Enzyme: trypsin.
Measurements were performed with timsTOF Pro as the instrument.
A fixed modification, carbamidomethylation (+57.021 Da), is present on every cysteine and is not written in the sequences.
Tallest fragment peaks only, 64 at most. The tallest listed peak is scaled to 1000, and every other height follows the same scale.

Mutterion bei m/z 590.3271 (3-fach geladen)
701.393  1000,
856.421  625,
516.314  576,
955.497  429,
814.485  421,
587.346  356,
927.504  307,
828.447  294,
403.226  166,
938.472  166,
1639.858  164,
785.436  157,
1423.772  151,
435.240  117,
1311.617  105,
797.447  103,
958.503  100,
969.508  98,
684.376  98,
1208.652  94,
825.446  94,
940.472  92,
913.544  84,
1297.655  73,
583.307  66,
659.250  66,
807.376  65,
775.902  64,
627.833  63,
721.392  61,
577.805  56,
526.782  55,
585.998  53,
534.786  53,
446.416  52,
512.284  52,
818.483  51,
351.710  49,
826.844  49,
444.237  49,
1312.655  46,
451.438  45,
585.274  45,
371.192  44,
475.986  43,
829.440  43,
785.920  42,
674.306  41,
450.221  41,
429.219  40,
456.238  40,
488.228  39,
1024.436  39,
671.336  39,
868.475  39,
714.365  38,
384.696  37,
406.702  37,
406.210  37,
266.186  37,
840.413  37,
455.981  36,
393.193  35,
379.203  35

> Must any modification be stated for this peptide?
No.

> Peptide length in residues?
It contains 16 residues.

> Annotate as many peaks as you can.
mz,ion
393.193,b7 2+
403.226,y3
516.314,y4
534.786,b10 2+
583.307,b11-NH3 2+
587.346,y5
671.336,b6
684.376,y6-NH3
701.393,y6
797.447,y7-NH3
814.485,y7
828.447,y15 2+
856.421,b8
913.544,y8
938.472,b9-NH3
955.497,b9
1423.772,y13-NH3

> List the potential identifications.
LSQDRANAVLNALVER (confident, 99%)

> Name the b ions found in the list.
b6, b7, b8, b9 and b10.

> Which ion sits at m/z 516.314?
The ion at m/z 516.314 is y4, corresponding to the last 4 residues (LVER), charge 1+.

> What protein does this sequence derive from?
Thrombospondin type 3 repeat-containing protein (SAMN05444388_109118, A0A1M5S404), residues 426 to 441; it is shared, with other genes numbering 1.

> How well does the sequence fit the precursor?
The error is +0.2 ppm relative to the theoretical m/z of 590.3270.